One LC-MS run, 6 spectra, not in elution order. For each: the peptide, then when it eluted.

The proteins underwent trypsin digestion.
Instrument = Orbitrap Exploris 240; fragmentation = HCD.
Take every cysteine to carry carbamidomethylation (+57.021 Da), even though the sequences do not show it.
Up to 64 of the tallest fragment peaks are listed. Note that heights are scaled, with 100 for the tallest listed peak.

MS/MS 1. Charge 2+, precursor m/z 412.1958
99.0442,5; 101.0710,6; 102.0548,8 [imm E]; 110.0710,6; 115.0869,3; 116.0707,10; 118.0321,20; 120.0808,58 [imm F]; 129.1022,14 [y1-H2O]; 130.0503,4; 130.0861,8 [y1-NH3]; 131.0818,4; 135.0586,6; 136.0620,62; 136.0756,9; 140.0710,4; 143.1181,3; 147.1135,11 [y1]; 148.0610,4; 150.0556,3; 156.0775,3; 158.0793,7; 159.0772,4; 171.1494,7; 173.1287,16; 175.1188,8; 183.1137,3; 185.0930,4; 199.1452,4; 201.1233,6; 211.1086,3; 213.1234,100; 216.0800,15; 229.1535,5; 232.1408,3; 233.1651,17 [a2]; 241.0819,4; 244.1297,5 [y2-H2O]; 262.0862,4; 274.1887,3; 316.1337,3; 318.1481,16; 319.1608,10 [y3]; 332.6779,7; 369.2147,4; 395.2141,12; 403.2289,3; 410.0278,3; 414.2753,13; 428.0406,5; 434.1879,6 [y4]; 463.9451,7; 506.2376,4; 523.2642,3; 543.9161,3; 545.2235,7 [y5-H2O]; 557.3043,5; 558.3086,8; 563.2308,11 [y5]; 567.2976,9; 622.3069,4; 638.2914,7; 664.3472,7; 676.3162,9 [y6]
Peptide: FLEDGDK, 0.99
RT: 12.8 min

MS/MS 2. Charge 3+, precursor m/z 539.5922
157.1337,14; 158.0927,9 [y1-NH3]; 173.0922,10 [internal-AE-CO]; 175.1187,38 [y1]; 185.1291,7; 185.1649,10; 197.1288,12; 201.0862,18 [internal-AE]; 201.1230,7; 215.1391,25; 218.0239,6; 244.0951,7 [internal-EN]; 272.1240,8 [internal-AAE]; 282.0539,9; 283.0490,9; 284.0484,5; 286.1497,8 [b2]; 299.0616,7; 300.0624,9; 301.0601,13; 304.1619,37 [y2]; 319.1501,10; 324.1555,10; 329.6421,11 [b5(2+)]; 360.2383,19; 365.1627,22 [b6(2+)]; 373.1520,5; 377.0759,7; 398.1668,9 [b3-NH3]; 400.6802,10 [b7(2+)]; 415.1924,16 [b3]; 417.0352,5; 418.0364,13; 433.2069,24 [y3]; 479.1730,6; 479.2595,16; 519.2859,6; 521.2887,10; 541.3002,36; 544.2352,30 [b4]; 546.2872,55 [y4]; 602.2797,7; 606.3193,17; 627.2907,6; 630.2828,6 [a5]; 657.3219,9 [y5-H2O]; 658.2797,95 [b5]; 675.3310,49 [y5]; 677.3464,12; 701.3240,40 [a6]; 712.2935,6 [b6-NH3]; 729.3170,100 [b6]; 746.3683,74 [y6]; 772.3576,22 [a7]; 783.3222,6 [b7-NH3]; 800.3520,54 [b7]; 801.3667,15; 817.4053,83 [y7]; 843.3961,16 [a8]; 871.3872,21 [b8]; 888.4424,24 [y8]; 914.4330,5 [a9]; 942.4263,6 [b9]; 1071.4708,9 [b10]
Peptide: REEENAAAAEIEER, 0.99
RT: 15.6 min

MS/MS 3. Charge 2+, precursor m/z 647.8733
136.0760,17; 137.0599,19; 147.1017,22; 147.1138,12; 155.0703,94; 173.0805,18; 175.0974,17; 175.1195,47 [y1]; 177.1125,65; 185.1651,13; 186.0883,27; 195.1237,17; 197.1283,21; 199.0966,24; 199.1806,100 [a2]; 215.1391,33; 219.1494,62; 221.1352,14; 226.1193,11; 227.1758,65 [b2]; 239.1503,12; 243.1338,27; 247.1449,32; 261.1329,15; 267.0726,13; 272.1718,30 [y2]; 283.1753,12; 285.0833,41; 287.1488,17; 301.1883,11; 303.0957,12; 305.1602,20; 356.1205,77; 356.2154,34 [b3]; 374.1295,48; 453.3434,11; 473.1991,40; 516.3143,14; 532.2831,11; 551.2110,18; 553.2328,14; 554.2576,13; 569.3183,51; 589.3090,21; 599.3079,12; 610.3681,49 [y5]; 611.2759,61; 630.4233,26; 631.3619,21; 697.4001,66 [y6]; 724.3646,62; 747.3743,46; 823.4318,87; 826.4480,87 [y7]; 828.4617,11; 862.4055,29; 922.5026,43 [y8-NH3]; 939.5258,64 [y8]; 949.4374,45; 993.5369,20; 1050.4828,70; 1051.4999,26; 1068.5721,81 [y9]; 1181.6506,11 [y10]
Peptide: ILEIESPQIPR, 0.99
RT: 29.1 min

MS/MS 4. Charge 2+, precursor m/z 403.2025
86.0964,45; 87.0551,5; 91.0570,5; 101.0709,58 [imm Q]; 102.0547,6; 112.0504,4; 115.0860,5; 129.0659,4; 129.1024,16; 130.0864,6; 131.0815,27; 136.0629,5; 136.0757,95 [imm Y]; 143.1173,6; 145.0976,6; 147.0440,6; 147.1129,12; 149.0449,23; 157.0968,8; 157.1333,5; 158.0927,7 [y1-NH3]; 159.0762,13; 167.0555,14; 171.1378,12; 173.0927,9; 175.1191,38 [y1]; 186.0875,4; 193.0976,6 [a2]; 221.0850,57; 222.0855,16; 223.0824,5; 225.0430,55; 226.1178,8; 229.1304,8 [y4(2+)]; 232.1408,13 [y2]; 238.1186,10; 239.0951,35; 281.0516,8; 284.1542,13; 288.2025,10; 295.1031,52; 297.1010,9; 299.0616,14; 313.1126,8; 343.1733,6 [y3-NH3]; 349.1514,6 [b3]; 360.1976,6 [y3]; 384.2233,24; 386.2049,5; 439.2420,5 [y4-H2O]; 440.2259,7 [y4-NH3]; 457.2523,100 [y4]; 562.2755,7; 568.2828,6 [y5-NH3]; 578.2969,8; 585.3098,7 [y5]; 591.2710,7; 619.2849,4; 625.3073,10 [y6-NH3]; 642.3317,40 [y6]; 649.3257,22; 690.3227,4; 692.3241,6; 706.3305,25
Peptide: YGQPQGR, 0.99
RT: 7.1 min

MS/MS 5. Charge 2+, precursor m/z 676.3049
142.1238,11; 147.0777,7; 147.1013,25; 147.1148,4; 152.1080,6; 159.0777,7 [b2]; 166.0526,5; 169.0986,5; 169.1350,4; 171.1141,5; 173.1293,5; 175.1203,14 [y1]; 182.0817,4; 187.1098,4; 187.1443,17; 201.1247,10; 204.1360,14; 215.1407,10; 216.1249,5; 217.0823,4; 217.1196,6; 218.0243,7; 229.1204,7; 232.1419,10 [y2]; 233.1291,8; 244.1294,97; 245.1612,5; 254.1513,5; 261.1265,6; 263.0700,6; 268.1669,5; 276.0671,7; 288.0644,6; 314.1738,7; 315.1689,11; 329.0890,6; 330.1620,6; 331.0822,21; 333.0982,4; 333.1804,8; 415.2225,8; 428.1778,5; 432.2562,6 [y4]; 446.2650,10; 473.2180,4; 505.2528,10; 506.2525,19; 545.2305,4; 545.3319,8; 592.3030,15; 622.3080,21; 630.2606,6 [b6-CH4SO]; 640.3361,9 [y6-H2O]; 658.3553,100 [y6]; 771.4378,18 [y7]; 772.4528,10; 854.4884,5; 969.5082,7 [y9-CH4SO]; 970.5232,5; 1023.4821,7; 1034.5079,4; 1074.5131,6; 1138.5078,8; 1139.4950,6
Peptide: TGCDM(+15.99)LPETVGR, 0.99
RT: 17.8 min

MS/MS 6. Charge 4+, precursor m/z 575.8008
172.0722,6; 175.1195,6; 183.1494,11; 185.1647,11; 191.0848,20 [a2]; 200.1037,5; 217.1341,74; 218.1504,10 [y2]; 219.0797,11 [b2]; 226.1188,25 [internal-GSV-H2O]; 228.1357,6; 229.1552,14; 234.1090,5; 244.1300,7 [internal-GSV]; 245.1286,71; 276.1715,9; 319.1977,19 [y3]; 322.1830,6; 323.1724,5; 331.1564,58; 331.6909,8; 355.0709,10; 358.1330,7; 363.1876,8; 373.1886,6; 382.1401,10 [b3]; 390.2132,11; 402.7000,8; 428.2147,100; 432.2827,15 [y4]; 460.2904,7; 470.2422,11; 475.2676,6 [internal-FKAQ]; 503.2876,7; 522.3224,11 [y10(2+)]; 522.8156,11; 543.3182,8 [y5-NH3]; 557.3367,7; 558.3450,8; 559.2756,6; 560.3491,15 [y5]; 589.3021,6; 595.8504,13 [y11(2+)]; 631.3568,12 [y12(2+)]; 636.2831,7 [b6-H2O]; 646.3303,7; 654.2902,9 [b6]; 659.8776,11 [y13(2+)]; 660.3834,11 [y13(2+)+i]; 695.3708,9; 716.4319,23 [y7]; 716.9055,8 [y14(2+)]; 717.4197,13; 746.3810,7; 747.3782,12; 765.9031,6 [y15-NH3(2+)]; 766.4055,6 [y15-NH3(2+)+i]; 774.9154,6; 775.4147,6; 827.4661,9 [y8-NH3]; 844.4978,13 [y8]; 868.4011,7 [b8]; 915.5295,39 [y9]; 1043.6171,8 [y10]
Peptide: M(+15.99)AYKGSVDNGAFKAQGVQLTAK, 0.99
RT: 19.6 min